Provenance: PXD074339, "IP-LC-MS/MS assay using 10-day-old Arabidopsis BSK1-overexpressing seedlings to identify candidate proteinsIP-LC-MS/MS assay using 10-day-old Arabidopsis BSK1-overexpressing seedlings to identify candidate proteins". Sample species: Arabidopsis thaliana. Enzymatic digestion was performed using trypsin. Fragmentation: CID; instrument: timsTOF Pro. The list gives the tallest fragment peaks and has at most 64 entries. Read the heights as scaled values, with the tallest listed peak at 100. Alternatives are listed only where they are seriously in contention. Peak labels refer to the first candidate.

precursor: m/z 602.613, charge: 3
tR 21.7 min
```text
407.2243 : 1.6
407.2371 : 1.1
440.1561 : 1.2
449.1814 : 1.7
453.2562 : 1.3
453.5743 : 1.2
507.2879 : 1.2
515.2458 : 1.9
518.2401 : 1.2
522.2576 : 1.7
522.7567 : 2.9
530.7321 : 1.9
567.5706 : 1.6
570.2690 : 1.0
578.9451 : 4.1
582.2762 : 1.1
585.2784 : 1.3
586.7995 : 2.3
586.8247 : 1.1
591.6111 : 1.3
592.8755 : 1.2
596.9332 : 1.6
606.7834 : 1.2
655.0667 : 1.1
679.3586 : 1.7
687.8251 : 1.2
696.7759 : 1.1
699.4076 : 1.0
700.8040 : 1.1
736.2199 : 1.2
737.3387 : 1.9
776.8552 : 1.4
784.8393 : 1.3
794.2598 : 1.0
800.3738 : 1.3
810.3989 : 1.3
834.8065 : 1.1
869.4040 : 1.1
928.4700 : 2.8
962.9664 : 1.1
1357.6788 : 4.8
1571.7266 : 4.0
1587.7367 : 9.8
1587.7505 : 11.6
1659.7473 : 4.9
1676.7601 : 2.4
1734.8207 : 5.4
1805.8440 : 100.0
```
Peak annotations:
ion	m/z
y7	699.41
y8++	407.22
y9	928.47
y10++	522.26
y12	1357.68
y14	1587.74
y15	1734.82
b15	1659.75
b12-NH3++	700.80
parent	1805.84
Candidate peptides: {"AFDDWKDDNPRGAGNK": 0.90}
Theoretical neutral mass: 1804.8129 Da
Cleavages seen: 8 of 15
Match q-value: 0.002
Order not fixed by the main ion series: W5-K6, P10-N15